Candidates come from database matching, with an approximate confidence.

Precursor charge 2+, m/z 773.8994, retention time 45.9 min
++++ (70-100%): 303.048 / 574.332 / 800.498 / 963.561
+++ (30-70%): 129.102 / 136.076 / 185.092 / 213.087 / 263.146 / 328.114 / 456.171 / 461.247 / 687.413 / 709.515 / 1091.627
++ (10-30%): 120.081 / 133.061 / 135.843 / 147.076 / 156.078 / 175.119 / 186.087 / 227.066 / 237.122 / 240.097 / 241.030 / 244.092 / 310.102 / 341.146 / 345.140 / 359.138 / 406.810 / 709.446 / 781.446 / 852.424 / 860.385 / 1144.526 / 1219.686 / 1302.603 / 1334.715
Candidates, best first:
  DPDQQYLILNTAR (near certain, 99%)
Explained intensity: 58%
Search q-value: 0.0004
Protein match: Vacuolar protein sorting-associated protein 35 (VPS35, Q96QK1)
Position in protein: 502-514
Specificity: one end was not made by the enzyme
Order not fixed by the main ion series: D1-P2, N10-A12
Marked peaks:
136.076: imm. Y
175.119: y1
185.092: a2
213.087: b2
244.092: internal DQ
310.102: b3-H2O
328.114: b3
341.146: internal PDQ
456.171: b4
461.247: y4
574.332: y5
687.413: y6
800.498: y7
860.385: b7
963.561: y8
1091.627: y9
1219.686: y10
1334.715: y11

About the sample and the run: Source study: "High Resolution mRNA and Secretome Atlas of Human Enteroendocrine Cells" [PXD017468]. Taxonomy: Homo sapiens. Recorded for this sample: material: organoid conditioned medium; treatment: forskolin; dose: 10 µM; time: 24 h secretion after 5 days differentiation; extract: 10 kDa filtrate, endogenous peptides. Protein cleavage by trypsin. Instrument and fragmentation method: Q Exactive HF, HCD.